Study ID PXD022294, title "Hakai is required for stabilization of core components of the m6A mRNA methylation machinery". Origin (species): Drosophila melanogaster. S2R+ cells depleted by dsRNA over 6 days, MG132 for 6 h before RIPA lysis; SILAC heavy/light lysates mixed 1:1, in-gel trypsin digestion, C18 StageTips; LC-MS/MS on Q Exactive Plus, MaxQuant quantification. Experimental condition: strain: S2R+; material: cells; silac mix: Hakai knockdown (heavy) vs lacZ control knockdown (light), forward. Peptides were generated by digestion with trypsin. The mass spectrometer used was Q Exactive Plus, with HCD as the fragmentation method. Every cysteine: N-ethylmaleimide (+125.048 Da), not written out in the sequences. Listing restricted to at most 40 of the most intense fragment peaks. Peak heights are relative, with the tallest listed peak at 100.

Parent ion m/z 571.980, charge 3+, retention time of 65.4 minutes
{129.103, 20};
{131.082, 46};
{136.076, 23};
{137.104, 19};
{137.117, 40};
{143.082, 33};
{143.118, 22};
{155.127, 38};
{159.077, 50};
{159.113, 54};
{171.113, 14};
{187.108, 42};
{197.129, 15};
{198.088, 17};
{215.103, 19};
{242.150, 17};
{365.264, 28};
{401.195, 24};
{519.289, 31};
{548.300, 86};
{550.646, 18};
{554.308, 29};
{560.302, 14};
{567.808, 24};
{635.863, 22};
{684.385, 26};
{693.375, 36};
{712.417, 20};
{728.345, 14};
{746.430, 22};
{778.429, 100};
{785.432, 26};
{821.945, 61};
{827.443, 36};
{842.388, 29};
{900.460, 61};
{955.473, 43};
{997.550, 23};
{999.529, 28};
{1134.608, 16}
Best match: ASGLDK[Label:13C(6)15N(2)]HGLDSM[Oxidation]LPIK[Label:13C(6)15N(2)], confident
PTMs: a heavy SILAC label on K6, oxidation on M12 and a heavy SILAC label on K16
Elemental formula: C61[13C]12H124N16[15N]4O24S
Theoretical neutral mass: 1712.9102 Da
Protein match: Dipeptidase B, isoform A (Dip-B, Q9VFQ9)
Protein's organism: Drosophila melanogaster
Measured neutral mass: 1712.918 Da
Stretches of unproven order: G3-L4, G8-L9, S11-L13, P14-I15
Marked peaks:
mz,ion
131.082,a2+
137.117,y1-H2O+
143.118,GL-CO internal
155.127,y1+
159.077,b2+
171.113,GL internal
198.088,b3-H2O+
365.264,y3+
519.289,y14+++
548.300,y15+++
550.646,precursor-CH4SO+++
567.808,y10++
635.863,y11++
693.375,y12++
712.417,y6+
746.430,y14-CH4SO++
778.429,y14++
821.945,y15++
827.443,y7+
997.550,y9+
1134.608,y10+